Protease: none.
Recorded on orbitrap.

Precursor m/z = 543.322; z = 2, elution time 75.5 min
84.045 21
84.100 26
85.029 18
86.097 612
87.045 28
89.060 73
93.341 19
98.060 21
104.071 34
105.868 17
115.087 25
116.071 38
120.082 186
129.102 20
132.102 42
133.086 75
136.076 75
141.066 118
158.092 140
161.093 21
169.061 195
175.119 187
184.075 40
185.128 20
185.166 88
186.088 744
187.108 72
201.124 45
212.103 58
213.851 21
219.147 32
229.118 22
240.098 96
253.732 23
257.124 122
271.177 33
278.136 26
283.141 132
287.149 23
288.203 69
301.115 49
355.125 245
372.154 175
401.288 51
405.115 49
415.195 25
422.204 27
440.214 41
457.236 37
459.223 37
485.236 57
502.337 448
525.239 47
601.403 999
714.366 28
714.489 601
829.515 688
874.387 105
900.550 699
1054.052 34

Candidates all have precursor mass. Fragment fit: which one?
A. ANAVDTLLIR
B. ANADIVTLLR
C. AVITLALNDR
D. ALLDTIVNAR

Option B: ANADIVTLLR.

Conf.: confident, 99%
Peak labels: 601.40 is y5, 186.09 is b2, 900.55 is y8, 829.52 is y7, 86.10 is immonium L/I, 714.49 is y6, 502.34 is y4, 355.13 is b4-NH3, 169.06 is b2-NH3, 175.12 is y1, 372.15 is b4, 158.09 is a2, 257.12 is b3, 240.10 is b3-NH3, 288.20 is y2, 485.24 is b5, 401.29 is y3, 301.12 is int NAD, 201.12 is int VT, 271.18 is y2-NH3, 229.12 is int DI